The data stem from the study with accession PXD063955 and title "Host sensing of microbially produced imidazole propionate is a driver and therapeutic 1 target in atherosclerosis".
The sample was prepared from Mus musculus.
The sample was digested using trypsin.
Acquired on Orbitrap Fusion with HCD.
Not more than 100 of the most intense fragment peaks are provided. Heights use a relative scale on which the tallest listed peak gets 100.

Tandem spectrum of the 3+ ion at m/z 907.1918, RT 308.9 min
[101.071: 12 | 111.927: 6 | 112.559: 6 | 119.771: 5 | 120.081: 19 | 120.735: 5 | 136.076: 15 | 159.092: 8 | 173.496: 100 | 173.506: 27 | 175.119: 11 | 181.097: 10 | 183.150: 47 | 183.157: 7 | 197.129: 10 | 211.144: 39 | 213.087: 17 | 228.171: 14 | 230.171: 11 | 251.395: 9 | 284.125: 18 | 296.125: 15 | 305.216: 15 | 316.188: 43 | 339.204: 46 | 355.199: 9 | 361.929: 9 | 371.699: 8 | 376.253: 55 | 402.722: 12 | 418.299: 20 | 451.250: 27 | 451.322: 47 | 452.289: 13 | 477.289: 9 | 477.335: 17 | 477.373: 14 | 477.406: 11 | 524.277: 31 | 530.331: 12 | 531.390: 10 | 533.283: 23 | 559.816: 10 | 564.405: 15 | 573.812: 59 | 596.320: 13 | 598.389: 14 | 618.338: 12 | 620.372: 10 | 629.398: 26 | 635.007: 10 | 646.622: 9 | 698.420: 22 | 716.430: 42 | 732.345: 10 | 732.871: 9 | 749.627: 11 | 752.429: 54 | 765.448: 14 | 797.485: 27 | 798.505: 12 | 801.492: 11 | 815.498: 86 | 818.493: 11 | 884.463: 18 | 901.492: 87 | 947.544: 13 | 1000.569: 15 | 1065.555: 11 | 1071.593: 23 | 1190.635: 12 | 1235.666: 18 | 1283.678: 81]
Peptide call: (tmtpro)-APGVSVPLQLGLPDAVPPQYGALR (confidence 0.90)
Mods: a TMTpro tag on the N-terminus; Formula: C119[13C]7H204N30[15N]2O34; Monoisotopic mass: 2718.5393 Da; Error: +5.2 ppm; Share of listed intensity explained: 41%; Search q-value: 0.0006; Protein: HECT-type E3 ubiquitin transferase (Herc1, E9PZP8); Observed mass: 2718.554 Da; Order taken from the database: P2-G3, P7-L12, P13-D14, P18-L23
Ions assigned: 175.119: y1 | 402.722: y7++ | 901.492: y8 | 451.250: y8++ | 1000.569: y9 | 1071.593: y10 | 1283.678: y12 | 376.253: b1 | 530.331: b3 | 629.398: b4 | 716.430: b5 | 815.498: b6 | 884.463: y8-NH3 | 698.420: b5-H2O | 797.485: b6-H2O | 284.125: int PDA | 339.204: int PLQ | 452.289: int PLQL | 101.071: Imm-Q | 136.076: Imm-Y | 305.216: intact tag